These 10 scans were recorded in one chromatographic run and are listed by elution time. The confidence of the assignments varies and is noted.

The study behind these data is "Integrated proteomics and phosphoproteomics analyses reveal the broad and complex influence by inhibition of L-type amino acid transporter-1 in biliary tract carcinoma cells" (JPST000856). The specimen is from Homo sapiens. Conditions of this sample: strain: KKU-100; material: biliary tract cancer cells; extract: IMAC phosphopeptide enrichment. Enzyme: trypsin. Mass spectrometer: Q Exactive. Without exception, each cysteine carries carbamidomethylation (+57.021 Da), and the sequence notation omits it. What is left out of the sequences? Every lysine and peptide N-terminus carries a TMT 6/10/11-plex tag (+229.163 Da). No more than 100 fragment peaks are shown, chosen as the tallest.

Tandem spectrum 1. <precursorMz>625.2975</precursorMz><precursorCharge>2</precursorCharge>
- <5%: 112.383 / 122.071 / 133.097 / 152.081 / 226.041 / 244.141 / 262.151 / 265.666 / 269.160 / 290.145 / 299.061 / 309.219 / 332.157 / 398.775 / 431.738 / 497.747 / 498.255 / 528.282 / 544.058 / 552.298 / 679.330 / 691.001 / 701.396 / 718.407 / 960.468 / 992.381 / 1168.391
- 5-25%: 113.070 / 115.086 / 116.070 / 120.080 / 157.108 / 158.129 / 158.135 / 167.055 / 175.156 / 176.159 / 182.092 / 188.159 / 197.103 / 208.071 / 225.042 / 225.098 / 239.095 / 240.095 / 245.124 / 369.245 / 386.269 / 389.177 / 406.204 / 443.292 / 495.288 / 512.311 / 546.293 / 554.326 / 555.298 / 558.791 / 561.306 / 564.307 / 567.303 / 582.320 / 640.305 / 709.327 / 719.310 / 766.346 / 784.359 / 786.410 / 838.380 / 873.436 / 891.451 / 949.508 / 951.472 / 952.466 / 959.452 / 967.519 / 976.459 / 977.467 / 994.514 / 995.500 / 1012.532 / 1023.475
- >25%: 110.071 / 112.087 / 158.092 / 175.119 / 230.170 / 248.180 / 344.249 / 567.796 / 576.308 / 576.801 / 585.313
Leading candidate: RGS[Phospho]SFGSSR
Match confidence: highly likely
Also possible: -
Modified residues: phosphorylation on S3
Mass error: -0.8 ppm
Intensity explained: 34%
Peak labels:
  576.308 precursor-98(2+)
  175.119 y1
  230.170 cleaved tag
  112.087 imm. R-17
  158.092 y1-17
  766.346 y8-98
  120.080 imm. F
  386.269 b1
  640.305 y6
  709.327 y7-98
  245.124 y2-17
  157.108 y1-18
  512.311 b3-98
  406.204 y4
  443.292 b2
  389.177 y4-17
  244.141 y2-18
  262.151 y2
  332.157 y3-17

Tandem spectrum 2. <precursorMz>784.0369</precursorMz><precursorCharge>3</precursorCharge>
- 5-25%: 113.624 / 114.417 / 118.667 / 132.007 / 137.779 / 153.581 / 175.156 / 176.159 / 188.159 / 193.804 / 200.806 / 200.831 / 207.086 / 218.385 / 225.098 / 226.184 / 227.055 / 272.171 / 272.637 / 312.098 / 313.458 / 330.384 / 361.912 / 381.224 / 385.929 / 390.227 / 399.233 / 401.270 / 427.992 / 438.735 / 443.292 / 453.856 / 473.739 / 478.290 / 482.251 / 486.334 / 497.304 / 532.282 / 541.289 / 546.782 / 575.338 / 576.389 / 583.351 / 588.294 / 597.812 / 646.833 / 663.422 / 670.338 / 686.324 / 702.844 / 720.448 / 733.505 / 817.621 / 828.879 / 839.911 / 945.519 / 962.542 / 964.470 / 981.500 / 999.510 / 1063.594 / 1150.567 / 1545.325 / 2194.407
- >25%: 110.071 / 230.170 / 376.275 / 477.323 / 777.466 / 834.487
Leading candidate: GRAS[Phospho]SHS[Phospho]SQTQGGGSVTK
Match confidence: less likely
Also possible: GRAS[Phospho]S[Phospho]HSSQTQGGGSVTK (less likely); GRASS[Phospho]HS[Phospho]SQTQGGGSVTK (less likely); GRASSHS[Phospho]S[Phospho]QTQGGGSVTK (less likely)
The site of the modification is ambiguous.
Peak labels, taking the likeliest candidate:
  230.170 cleaved tag
  477.323 y2
  834.487 y7
  376.275 y1
  110.071 imm. H
  777.466 y6
  583.351 b4-98
  663.422 y4
  576.389 y3
  720.448 y5
  497.304 b3-17
  1063.594 y9
  443.292 b2
  962.542 y8
  945.519 y8-17
  486.334 a3

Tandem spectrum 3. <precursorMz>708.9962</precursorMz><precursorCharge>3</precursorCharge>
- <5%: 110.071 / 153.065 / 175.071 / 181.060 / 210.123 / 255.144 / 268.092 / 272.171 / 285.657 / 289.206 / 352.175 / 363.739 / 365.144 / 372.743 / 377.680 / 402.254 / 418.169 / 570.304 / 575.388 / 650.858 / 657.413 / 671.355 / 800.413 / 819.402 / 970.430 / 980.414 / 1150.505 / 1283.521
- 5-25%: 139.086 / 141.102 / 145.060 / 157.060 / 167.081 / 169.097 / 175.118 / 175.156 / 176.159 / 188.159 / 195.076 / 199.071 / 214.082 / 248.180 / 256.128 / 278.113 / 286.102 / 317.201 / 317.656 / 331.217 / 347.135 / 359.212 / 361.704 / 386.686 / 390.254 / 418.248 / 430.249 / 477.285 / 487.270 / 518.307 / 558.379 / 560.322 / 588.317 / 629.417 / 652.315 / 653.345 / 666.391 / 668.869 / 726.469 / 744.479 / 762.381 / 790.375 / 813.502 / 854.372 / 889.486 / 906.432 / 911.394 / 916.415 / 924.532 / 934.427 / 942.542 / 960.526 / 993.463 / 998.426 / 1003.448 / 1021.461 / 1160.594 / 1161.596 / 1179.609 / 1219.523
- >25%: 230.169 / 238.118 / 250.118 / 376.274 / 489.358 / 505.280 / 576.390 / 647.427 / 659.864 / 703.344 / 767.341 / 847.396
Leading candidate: STSM[Oxidation]DSGSSES[Phospho]PASLK
Match confidence: highly likely
Also possible: STSM[Oxidation]DSGSS[Phospho]ESPASLK (less likely)
The site of the modification is ambiguous.
Modified residues: oxidation on M4 and phosphorylation on S11
Mass error: -1.5 ppm
Intensity explained: 62%
Peak labels, taking the likeliest candidate:
  576.390 y3
  376.274 y1
  230.169 cleaved tag
  703.344 b5-64
  647.427 y4
  489.358 y2
  505.280 b3
  238.118 internal PAS-18
  767.341 b5
  847.396 b7-64
  744.479 y5
  418.248 b2
  487.270 b3-18
  934.427 b8-64
  790.375 b6-64
  629.417 y4-18
  652.315 b4
  141.102 internal PA-28
  317.201 b1
  558.379 y3-18
  911.394 b7
  588.317 b4-64
  726.469 y5-18
  477.285 a3
  854.372 b6
  998.426 b8
  390.254 a2
  169.097 internal PA
  813.502 y6-98
  1021.461 b9-64
  942.542 y7-98
  256.128 internal PAS
  157.060 internal SS-18
  145.060 internal SG
  175.071 internal SS
  970.430 a8
  1283.521 b11-98
  372.743 y5(2+)
  289.206 a1
  363.739 y5-18(2+)
  1150.505 b10-64
  980.414 b8-18

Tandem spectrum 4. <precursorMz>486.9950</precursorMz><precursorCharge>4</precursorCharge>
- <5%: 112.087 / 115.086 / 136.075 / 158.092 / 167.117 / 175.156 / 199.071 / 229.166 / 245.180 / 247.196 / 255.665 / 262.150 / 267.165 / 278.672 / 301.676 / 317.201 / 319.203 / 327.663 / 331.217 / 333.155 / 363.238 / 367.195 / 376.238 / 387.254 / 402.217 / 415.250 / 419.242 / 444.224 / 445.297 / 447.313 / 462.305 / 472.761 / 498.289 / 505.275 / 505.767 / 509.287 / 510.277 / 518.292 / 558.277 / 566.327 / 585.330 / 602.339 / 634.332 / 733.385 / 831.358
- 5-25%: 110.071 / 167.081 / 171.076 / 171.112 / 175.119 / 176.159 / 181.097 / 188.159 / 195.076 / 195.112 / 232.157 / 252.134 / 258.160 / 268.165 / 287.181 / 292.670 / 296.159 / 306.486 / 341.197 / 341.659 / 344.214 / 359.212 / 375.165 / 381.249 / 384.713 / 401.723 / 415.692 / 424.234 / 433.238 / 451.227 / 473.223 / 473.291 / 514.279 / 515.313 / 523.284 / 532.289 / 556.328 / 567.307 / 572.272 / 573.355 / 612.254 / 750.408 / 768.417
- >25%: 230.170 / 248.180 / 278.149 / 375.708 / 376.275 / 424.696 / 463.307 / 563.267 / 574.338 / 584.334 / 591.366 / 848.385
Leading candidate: ERS[Phospho]PS[Phospho]PPTIQSK
Match confidence: more likely than not
Also possible: ERS[Phospho]PSPPT[Phospho]IQSK (less likely)
The site of the modification is ambiguous.
Peak labels, taking the likeliest candidate:
  463.307 y2
  424.696 b5-98(2+)
  376.275 y1
  230.170 cleaved tag
  574.338 y3-17
  591.366 y3
  584.334 b3-98
  848.385 b5-98
  278.149 internal PPT-18
  292.670 b3-98(2+)
  473.223 b6-98(2+)
  341.659 b3(2+)
  572.272 b8-98(2+)
  612.254 b8-18(2+)
  287.181 y3-18(2+)
  341.197 b4-98(2+)
  296.159 internal PPT
  573.355 y3-18
  258.160 b2(2+)
  515.313 b2
  195.112 internal PP
  359.212 b1
  232.157 y2(2+)
  344.214 y4-17(2+)
  445.297 y2-18
  167.117 internal PP-28
  112.087 imm. R-17
  498.289 b2-17
  331.217 a1

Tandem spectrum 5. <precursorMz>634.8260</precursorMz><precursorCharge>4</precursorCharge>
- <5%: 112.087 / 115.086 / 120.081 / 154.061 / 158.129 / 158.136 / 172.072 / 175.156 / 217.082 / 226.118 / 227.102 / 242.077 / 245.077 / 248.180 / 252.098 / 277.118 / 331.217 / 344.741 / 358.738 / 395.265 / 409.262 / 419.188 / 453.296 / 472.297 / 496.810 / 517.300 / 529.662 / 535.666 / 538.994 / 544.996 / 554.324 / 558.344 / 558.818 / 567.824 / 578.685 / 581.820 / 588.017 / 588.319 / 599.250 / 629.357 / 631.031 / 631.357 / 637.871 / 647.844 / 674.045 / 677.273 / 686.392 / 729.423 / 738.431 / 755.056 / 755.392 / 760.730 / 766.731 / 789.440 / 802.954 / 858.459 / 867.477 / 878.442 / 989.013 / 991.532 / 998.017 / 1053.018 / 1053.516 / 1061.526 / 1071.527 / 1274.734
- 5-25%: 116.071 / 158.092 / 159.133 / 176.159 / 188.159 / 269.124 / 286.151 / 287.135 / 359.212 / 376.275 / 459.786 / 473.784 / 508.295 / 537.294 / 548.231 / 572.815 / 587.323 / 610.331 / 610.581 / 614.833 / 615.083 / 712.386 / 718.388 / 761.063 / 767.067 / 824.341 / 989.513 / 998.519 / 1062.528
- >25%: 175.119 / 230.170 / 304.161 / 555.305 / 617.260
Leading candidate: EKTES[Phospho]ELKFEEDER
Match confidence: almost certain
Also possible: -
Modified residues: phosphorylation on S5
Mass error: +1.4 ppm
Intensity explained: 45%
Peak labels:
  304.161 y2
  230.170 cleaved tag
  175.119 y1
  572.815 b6-98(2+)
  287.135 y2-17
  610.581 precursor-98(4+) isotope
  359.212 b1
  610.331 precursor-98(4+)
  158.092 y1-17
  473.784 b4(2+)
  508.295 b5-98(2+)
  286.151 y2-18
  824.341 y6
  548.231 y4
  331.217 a1
  419.188 y3
  112.087 imm. R-17
  120.081 imm. F
  358.738 b2(2+)
  677.273 y5
  409.262 b3(2+)
  647.844 y8(2+)
  629.357 b7-98(2+)

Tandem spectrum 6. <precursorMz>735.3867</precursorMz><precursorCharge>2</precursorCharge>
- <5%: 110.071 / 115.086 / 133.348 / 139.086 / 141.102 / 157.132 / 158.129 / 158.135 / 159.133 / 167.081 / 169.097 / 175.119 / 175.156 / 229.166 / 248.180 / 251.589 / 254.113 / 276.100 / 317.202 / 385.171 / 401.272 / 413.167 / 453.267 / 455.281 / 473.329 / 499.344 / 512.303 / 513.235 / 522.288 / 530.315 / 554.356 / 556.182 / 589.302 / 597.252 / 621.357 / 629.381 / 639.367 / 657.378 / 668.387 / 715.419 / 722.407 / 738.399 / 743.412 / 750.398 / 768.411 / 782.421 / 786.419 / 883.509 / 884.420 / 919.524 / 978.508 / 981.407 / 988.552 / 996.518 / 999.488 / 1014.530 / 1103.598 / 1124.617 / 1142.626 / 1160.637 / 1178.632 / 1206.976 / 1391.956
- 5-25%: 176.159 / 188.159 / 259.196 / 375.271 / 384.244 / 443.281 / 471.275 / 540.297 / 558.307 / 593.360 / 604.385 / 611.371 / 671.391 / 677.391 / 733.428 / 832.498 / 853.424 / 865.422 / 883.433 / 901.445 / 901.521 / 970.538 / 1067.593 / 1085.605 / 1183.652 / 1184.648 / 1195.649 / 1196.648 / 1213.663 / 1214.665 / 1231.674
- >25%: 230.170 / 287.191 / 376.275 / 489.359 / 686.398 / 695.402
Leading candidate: GPSS[Phospho]VEDIK
Match confidence: almost certain
Also possible: -
Modified residues: phosphorylation on S4
Mass error: +0.6 ppm
Intensity explained: 51%
Peak labels:
  230.170 cleaved tag
  489.359 y2
  376.275 y1
  287.191 b1
  686.398 precursor-98(2+)
  540.297 b4-98
  883.433 b7-98
  604.385 y3
  733.428 y4
  259.196 a1
  471.275 b3
  443.281 a3
  832.498 y5
  901.521 y6-98
  384.244 b2
  1085.605 y8-98
  996.518 b8-98
  768.411 b6-98
  639.367 b5-98
  715.419 y4-18
  453.267 b3-18
  988.552 y7-98
  981.407 b7
  999.488 y6

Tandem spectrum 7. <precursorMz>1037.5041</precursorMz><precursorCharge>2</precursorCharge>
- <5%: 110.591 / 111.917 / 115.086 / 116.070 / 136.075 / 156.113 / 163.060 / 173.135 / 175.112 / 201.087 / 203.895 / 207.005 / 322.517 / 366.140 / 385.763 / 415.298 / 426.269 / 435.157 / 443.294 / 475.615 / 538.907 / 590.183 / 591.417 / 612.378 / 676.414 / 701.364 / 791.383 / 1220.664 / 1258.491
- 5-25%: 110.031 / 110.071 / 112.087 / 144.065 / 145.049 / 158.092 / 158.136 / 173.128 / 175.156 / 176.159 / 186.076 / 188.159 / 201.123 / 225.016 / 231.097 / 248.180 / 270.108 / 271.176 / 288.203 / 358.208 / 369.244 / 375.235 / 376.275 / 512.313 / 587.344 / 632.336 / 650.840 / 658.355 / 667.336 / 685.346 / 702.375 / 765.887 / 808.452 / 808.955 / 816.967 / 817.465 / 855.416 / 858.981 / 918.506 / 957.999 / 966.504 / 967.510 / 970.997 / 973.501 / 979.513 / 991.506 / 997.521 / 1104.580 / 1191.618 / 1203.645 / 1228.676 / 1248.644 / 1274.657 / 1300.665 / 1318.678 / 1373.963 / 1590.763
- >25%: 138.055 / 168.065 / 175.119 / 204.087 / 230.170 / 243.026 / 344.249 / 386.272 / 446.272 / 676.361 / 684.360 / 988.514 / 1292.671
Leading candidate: RGSGDT[Phospho]SISIDTEASIR
Match confidence: highly likely
Also possible: RGSGDTS[Phospho]ISIDTEASIR (less likely)
The site of the modification is ambiguous.
Modified residues: phosphorylation on T6
Mass error: -0.3 ppm
Intensity explained: 42%
Peak labels, taking the likeliest candidate:
  676.361 y6
  230.170 cleaved tag
  175.119 y1
  988.514 precursor-98(2+)
  446.272 y4
  684.360 b5-18
  386.272 b1
  512.313 b3-18
  1300.665 b11-98
  702.375 b5
  158.092 y1-17
  1191.618 y11
  271.176 y2-17
  1590.763 y16-98
  1274.657 y12-98
  650.840 b11-98(2+)
  375.235 y3
  991.506 y9
  288.203 y2
  587.344 b4
  1104.580 y10
  658.355 y6-18
  112.087 imm. R-17
  973.501 y9-18
  358.208 y3-17
  765.887 b13-98(2+)
  685.346 b5-17
  443.294 b2
  701.364 b12-98(2+)
  415.298 a2
  791.383 y7
  426.269 b2-17

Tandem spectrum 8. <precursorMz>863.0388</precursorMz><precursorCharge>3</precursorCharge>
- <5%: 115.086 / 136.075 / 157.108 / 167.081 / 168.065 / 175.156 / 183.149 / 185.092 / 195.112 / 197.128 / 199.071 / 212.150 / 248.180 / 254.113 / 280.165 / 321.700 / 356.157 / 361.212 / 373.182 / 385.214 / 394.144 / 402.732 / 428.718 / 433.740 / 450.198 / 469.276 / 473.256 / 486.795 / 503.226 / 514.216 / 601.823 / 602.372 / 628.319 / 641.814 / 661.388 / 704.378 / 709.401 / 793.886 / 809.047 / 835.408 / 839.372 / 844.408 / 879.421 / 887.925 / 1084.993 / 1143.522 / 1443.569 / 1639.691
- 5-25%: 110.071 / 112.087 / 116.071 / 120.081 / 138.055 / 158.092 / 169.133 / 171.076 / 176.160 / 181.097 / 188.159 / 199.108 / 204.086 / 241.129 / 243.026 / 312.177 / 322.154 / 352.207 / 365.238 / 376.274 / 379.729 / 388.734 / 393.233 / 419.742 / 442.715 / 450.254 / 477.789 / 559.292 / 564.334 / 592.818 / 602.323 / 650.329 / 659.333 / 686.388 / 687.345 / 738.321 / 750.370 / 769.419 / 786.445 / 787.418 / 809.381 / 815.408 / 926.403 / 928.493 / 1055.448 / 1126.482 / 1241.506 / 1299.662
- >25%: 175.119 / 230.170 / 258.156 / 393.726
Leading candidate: YGPRT[Phospho]PVSDDAESTSMFDM[Oxidation]R
Match confidence: almost certain
Also possible: -
Modified residues: phosphorylation on T5 and oxidation on M19
Mass error: -1.0 ppm
Intensity explained: 56%
Peak labels:
  258.156 y2-64
  230.170 cleaved tag
  393.726 b5-98(2+)
  175.119 y1
  450.254 b2
  650.329 b10-98(2+)
  786.445 b5-98
  1126.482 y10-64
  926.403 y8-64
  1299.662 b10-98
  322.154 y2
  352.207 b4(2+)
  158.092 y1-17
  120.081 imm. F
  393.233 b1
  365.238 a1
  112.087 imm. R-17
  592.818 b9-98(2+)
  1241.506 y11-64
  750.370 b12-98(2+)
  738.321 y6-64
  686.388 b4-17
  442.715 b5(2+)
  1055.448 y9-64
  1639.691 y15-64
  136.075 imm. Y
  839.372 y7-64
  1443.569 y13-64
  793.886 b13-98(2+)
  157.108 y1-18
  887.925 b15-98(2+)
  514.216 internal PVSDD
  394.144 internal MFD
  373.182 y3-64
  844.408 b14-98(2+)

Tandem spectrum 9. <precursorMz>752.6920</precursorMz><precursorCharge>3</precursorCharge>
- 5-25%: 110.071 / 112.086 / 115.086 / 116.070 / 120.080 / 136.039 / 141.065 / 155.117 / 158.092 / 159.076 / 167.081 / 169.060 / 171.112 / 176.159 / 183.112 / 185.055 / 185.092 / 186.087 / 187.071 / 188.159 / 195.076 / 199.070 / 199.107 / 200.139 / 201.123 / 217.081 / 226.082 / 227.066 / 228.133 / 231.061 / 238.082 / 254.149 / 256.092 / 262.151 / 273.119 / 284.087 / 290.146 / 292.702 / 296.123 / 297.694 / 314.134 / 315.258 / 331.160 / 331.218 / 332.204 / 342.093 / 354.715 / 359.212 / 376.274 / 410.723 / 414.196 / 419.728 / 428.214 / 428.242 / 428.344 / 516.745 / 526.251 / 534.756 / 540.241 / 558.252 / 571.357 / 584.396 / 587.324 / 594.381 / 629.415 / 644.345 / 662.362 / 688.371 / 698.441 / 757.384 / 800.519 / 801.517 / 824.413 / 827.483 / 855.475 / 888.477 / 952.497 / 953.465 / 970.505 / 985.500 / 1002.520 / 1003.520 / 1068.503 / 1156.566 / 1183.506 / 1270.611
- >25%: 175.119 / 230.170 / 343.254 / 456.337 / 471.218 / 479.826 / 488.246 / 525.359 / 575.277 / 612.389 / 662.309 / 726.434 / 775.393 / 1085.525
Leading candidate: LLS[Phospho]SNEDDANILSSPTDR
Match confidence: more likely than not
Also possible: LLSS[Phospho]NEDDANILSSPTDR (less likely)
The site of the modification is ambiguous.
Peak labels, taking the likeliest candidate:
  662.309 y6
  175.119 y1
  775.393 y7
  230.170 cleaved tag
  343.254 b1
  726.434 b5-98
  456.337 b2
  471.218 y4-17
  612.389 b4-98
  488.246 y4
  575.277 y5
  1085.525 b8-98
  525.359 b3-98
  315.258 a1
  970.505 b7-98
  200.139 internal NI-28
  158.092 y1-17
  888.477 y8
  855.475 b6-98
  186.087 internal AN
  231.061 internal DD
  228.133 internal NI
  314.134 internal PTD
  159.076 internal DA-28
  217.081 internal TD
  1270.611 b10-98
  199.107 internal PT
  183.112 internal LS-18
  273.119 y2-17
  1156.566 b9-98
  201.123 internal LS
  1003.520 y9 isotope
  1002.520 y9
  167.081 internal SP-18
  187.071 internal DA
  558.252 y5-17
  112.086 imm. R-17
  1183.506 b8
  414.196 internal DANI
  824.413 b5
  757.384 y7-18
  290.146 y2
  985.500 y9-17
  428.344 a2
  185.092 internal SP
  296.123 internal PTD-18
  171.112 internal PT-28
  199.070 internal TD-18

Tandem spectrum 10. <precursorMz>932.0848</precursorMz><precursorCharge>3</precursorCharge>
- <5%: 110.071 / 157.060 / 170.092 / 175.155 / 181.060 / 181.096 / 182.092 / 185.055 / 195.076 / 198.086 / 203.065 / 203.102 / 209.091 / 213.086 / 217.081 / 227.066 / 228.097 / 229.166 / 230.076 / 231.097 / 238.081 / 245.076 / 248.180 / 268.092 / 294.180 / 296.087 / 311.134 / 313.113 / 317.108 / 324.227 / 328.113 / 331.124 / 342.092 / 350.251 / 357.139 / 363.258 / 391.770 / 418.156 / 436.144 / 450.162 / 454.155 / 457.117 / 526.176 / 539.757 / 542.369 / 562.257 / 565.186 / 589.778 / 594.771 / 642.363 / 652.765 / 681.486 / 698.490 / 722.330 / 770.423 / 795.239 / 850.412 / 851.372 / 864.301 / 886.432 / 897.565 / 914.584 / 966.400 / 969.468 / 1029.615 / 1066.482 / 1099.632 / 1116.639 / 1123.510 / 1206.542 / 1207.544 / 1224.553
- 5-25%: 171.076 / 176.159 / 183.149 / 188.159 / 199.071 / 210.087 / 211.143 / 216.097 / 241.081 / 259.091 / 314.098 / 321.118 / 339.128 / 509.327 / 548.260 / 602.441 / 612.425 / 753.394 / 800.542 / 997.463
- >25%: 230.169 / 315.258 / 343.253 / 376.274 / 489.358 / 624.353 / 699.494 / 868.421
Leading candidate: LPS[Phospho]DEDES[Phospho]GTEESDNTPLLK
Match confidence: about even
Also possible: LPS[Phospho]DEDESGT[Phospho]EESDNTPLLK (about even)
The site of the modification is ambiguous.
Peak labels, taking the likeliest candidate:
  699.494 y4
  376.274 y1
  230.169 cleaved tag
  489.358 y2
  343.253 b1
  624.353 b4-98
  868.421 b6-98
  315.258 a1
  602.441 y3
  183.149 internal PL-28
  211.143 internal PL
  216.097 internal NT
  753.394 b5-98
  800.542 y5
  241.081 internal EE-18
  997.463 b7-98
  509.327 b3-98
  259.091 internal EE
  199.071 internal ES-18
  230.076 internal DN
  331.124 internal DNT
  213.086 internal TE-18
  851.372 b5
  350.251 y4(2+)
  722.330 b4
  203.065 internal SD
  914.584 y6
  231.097 internal TE
  966.400 b6
  1116.639 y8
  185.055 internal SD-18
  245.076 internal DE
  897.565 y6-17
  1029.615 y7
  418.156 internal SDNT
  317.108 internal SDN
  313.113 internal DNT-18
  198.086 internal NT-18
  203.102 internal TE-28
  391.770 y5-18(2+)
  324.227 internal PLL
  227.066 internal DE-18
  681.486 y4-18
  217.081 internal ES